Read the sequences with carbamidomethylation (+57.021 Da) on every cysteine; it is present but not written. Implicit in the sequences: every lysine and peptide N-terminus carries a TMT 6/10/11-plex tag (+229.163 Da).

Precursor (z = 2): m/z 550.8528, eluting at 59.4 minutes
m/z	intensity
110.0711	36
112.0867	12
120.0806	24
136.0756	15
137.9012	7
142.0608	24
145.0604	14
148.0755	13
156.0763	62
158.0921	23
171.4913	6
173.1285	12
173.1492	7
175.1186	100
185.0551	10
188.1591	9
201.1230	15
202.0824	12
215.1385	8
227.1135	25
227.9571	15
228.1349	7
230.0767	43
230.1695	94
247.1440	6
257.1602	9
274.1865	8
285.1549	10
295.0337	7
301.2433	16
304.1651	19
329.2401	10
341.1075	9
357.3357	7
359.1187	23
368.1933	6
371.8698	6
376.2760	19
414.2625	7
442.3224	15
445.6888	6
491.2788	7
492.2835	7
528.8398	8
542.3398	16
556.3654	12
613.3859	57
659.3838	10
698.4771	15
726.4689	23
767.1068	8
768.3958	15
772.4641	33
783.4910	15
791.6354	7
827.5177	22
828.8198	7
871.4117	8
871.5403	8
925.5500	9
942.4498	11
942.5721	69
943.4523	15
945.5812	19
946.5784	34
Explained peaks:
175.1186 y_1
274.1865 y_2
659.3838 y_6
772.4641 y_7
329.2401 b_1
442.3224 b_2
556.3654 b_3
613.3859 b_4
726.4689 b_5
827.5177 b_6
158.0921 y_1-NH3
257.1602 y_2-NH3
301.2433 a_1
698.4771 a_5
542.3398 prec-NH3²⁺
285.1549 int LNG
112.0867 R-NH3 immonium
230.1695 tag ion
Best candidate: VLNGITVR
Probability: 0.99
Modified residues: only the fixed ones
Precursor error: -0.5 ppm
Share of listed intensity explained: 40%
Bonds covered: 7 of 7
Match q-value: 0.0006
Residues the ladder does not order: none

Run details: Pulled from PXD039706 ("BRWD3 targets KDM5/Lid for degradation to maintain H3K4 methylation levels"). Derived from Drosophila melanogaster. Sample details: material: embryos; time: 18-24 h after egg laying; extract: anti-HA immunoprecipitation; mixed conditions: BRWD3-HA IP and Oregon-R control IP, 3 replicates each. Protein digestion was performed with trypsin. How were the spectra acquired? On Orbitrap Fusion, using HCD.